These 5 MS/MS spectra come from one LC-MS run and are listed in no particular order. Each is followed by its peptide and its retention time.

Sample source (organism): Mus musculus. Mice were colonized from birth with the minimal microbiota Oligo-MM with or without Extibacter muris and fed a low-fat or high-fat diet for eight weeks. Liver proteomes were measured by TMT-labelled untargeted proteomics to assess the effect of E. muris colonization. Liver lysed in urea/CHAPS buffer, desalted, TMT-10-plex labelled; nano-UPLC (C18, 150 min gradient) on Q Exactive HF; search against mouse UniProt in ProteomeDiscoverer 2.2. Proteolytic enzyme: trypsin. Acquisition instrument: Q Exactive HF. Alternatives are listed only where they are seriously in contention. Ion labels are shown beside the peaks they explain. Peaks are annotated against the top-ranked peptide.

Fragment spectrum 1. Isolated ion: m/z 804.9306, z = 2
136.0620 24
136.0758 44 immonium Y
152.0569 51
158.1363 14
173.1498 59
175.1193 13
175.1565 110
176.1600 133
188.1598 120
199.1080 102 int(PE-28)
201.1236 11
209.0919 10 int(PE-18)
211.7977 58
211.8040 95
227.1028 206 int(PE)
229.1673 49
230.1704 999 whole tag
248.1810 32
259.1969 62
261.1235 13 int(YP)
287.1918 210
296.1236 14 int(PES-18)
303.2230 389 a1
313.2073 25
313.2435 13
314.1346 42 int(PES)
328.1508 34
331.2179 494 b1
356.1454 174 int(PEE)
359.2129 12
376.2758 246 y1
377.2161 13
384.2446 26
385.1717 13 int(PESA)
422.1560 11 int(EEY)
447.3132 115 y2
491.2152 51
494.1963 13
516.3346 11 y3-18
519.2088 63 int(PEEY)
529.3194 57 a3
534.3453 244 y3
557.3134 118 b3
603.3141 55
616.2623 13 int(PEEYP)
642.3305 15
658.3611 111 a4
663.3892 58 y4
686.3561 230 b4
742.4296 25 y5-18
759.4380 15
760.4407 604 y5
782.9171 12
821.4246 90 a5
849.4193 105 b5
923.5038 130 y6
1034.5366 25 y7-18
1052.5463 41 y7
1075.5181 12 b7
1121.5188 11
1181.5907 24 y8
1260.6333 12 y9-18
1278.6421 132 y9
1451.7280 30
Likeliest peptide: [TMT6plex]-TPEEYPESAK[TMT6plex] 0.99
RT: 47.3 min

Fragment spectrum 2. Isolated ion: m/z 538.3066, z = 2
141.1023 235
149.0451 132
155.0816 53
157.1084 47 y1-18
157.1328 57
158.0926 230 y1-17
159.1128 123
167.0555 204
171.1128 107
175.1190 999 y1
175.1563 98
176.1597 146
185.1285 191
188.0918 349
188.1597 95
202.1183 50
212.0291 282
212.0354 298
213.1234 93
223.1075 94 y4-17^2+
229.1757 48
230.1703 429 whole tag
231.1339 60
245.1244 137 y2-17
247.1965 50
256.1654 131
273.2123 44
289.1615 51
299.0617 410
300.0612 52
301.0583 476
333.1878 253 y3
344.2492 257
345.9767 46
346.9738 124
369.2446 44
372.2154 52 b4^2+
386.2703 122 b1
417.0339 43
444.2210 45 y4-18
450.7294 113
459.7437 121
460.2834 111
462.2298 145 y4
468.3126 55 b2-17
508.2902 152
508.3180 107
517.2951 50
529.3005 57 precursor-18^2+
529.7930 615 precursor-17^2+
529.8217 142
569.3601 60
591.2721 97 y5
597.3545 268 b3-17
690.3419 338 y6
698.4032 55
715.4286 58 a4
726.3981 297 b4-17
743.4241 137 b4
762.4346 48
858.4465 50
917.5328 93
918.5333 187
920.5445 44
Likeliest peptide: [TMT6plex]-RVEEASR 0.99
RT: 15.3 min

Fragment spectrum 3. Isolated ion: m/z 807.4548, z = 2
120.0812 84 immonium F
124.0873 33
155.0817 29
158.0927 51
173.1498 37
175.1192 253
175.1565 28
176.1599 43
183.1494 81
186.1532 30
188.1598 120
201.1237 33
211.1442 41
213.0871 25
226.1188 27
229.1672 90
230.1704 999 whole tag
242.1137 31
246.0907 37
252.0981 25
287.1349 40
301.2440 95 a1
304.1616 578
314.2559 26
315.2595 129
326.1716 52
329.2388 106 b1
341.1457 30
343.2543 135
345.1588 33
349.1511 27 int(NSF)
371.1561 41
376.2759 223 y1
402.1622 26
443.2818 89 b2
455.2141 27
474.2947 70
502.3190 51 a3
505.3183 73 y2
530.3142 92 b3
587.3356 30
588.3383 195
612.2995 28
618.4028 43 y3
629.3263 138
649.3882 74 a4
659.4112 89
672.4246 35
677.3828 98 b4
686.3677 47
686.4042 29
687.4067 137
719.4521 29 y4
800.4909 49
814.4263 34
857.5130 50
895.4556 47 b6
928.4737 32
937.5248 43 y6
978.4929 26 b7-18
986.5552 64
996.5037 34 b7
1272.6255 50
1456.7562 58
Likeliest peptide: [TMT6plex]-VNSFMSTLEK[TMT6plex] 0.99
Probably mixed in: [TMT6plex]-IMNVIGEPIDER, 2+, precursor 807.94. Ions: y1 175.1192, y2 304.1616, b2 474.2947, b3 588.3383, y5 629.3263, b4 687.4067, b5 800.4909, b6 857.5130, y8 928.4737, b7 986.5552, y11 1272.6255
RT: 81.8 min

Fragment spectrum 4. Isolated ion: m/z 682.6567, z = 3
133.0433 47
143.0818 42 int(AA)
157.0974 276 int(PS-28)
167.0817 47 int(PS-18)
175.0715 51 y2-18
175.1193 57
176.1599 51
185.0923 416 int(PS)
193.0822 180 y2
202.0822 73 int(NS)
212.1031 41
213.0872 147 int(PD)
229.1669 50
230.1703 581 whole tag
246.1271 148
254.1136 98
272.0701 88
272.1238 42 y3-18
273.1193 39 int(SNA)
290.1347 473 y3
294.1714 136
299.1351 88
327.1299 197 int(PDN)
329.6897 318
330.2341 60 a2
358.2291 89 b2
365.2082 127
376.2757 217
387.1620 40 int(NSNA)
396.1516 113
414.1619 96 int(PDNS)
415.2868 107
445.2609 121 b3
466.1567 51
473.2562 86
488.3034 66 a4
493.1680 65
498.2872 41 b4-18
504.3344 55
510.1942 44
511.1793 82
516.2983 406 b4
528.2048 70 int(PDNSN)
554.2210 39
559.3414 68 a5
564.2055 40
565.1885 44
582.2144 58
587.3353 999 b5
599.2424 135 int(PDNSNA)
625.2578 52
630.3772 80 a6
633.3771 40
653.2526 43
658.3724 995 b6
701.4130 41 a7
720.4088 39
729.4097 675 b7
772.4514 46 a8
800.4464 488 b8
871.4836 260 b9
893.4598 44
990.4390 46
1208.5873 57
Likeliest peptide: [TMT6plex]-GASAAAAAAPDNSNAASEPSS 0.99
RT: 43.4 min

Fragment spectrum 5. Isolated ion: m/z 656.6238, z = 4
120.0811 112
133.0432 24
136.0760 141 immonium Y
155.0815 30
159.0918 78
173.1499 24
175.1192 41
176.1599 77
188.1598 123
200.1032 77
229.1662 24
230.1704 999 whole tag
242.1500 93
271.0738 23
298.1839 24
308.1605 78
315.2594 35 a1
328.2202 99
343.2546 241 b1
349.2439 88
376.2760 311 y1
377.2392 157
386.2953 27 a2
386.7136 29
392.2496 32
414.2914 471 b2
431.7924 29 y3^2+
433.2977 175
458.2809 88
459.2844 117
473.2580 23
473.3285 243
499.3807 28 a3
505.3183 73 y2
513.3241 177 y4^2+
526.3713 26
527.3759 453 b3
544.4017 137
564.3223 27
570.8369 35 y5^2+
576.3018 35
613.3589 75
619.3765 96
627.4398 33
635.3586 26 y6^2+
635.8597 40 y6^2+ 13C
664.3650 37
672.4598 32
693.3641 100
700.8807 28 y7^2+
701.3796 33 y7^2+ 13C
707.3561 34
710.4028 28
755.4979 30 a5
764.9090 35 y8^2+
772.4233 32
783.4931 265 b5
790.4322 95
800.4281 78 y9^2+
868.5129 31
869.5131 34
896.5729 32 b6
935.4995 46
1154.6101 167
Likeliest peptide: [TMT6plex]-LALQQLQAQMEDYK[TMT6plex]EK[TMT6plex] 0.99
RT: 89.1 min